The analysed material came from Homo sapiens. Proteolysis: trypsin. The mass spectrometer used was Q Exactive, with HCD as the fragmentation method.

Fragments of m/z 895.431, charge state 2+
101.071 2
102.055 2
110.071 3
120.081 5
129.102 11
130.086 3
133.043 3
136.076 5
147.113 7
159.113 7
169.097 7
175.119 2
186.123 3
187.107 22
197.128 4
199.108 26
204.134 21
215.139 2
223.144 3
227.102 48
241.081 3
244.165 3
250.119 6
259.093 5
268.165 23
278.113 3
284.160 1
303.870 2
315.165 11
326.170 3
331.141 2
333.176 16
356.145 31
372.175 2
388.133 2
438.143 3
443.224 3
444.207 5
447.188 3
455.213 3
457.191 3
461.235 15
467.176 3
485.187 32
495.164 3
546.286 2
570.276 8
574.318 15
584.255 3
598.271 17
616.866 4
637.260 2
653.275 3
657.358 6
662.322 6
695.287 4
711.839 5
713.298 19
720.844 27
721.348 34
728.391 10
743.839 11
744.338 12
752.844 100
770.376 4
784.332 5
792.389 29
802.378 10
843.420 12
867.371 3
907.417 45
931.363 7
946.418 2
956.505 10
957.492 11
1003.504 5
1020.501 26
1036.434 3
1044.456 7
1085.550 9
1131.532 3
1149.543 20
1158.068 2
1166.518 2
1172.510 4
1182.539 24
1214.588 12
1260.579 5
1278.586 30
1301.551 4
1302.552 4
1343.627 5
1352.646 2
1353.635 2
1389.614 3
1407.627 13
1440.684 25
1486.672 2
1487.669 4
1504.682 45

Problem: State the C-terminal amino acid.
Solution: Lysine (K).

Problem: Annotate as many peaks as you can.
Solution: 101.071 is Imm-Q | 102.055 is Imm-E | 129.102 is y1-H2O | 130.086 is y1-NH3 | 147.113 is y1 | 159.113 is a2 | 169.097 is b2-H2O | 186.123 is y2-H2O | 187.107 is b2 | 197.128 is internal VP | 199.108 is internal PE-CO | 204.134 is y2 | 227.102 is internal PE | 241.081 is internal EE-H2O | 259.093 is internal EE | 268.165 is b3-H2O | 284.160 is internal SVP | 315.165 is y3-H2O | 326.170 is internal VPE | 333.176 is y3 | 356.145 is internal PEE | 372.175 is internal EEL | 388.133 is internal EEE | 443.224 is y4-H2O | 444.207 is y4-NH3 | 447.188 is internal LDAM[Oxidation] | 455.213 is internal VPEE | 461.235 is y4 | 485.187 is internal PEEE | 574.318 is y5 | 598.271 is internal PEEEL | 657.358 is y6-CH4SO | 713.298 is internal PEEELD | 720.844 is y13-CH4SO^2 | 721.348 is y6 | 728.391 is y7-CH4SO | 743.839 is y13-H2O^2 | 744.338 is y13-NH3^2 | 752.844 is y13^2 | 770.376 is y14-CH4SO^2 | 792.389 is y7 | 802.378 is y14^2 | 843.420 is y8-CH4SO | 907.417 is y8 | 956.505 is y9-CH4SO | 1020.501 is y9 | 1085.550 is y10-CH4SO | 1131.532 is y10-H2O | 1149.543 is y10 | 1214.588 is y11-CH4SO | 1260.579 is y11-H2O | 1278.586 is y11 | 1343.627 is y12-CH4SO | 1389.614 is y12-H2O | 1407.627 is y12 | 1440.684 is y13-CH4SO | 1486.672 is y13-H2O | 1504.682 is y13

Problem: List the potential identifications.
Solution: VSVPEEELDAM[Oxidation]LQEGK (99%)

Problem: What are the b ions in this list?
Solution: b2.

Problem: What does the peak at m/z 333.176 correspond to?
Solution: m/z 333.176 = y3; the last 3 residues (EGK), charge 1+.

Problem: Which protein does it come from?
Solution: Myosin regulatory light chain 2, atrial isoform (MYL7, Q01449), residues 67 to 82.

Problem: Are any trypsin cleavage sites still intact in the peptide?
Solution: Missed sites: 0.